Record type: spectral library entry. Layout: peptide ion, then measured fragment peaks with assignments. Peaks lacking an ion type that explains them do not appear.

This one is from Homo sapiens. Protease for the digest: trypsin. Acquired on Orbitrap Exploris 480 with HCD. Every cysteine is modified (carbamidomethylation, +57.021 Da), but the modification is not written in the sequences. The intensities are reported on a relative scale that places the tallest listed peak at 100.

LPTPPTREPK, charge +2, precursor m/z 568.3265
211.144, int 21 <b2>
244.166, int 15 <y2>
312.192, int 16 <b3>
364.210, int 4 <y6(2+)>
412.736, int 100 <y7(2+)>
454.254, int 20 <y8-18(2+)>
463.259, int 15 <y8(2+)>
502.780, int 3 <y9-18(2+)>
511.786, int 30 <y9(2+)>
559.324, int 14 <precursor-18(2+)>
581.305, int 6 <int(PPTRE)>
727.410, int 36 <y6>
807.436, int 5 <y7-17>
824.463, int 86 <y7>
864.493, int 3 <a8>
892.489, int 6 <b8>
907.501, int 4 <y8-18>
925.511, int 35 <y8>
1022.564, int 7 <y9>
Posterior probability: 99%